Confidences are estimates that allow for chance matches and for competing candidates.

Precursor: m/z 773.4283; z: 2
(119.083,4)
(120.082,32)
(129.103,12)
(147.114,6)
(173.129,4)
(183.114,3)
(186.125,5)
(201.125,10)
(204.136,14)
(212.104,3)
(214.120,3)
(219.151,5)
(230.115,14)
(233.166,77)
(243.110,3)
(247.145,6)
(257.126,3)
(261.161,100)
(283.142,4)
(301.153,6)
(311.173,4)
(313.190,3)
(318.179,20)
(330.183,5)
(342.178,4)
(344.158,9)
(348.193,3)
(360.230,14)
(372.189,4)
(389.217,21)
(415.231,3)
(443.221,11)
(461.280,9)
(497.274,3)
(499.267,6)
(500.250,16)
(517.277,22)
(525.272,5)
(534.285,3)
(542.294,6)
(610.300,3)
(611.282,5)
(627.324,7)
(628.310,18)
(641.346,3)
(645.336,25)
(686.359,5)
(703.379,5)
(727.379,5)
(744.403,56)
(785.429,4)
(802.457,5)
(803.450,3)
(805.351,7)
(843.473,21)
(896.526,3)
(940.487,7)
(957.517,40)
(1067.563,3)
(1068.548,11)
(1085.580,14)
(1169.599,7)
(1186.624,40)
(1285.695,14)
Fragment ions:
mz,ion
120.082,Imm-F
129.103,y1-18
147.114,y1
173.129,VT-28 internal
183.114,VT-18 internal
186.125,y2-18
201.125,VT internal
204.136,y2
212.104,TQ-18 internal
214.120,NV internal
219.151,FV-28 internal
230.115,TQ internal
233.166,a2
243.110,QN internal
247.145,FV internal
257.126,QQ internal
261.161,b2
301.153,y3-17
313.190,NVV internal
318.179,y3
330.183,FVT-18 internal
342.178,QNV internal
344.158,TQN internal
348.193,FVT internal
360.230,b3
372.189,y4-17
389.217,y4
461.280,b4
500.250,y5-17
517.277,y5
628.310,y6-17
645.336,y6
686.359,b6-17
703.379,b6
727.379,y7-17
744.403,y7
785.429,b7-17
802.457,b7
843.473,y8
940.487,y9-17
957.517,y9
1068.548,y10-17
1085.580,y10
1169.599,y11-17
1186.624,y11
1285.695,y12
Best candidate: LFVTQNVVQQANGK
Estimated probability: 99%
Runners-up: none
Modified residues: none | Molecular formula: C68H112N20O21 | Theoretical neutral mass: 1544.8311 Da | Precursor error: +7.1 ppm | Intensity explained: 90% | Protein's organism: Homo sapiens | Precursor neutral mass: 1544.842 Da

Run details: Sample origin: Homo sapiens. Fragmentation technique: HCD.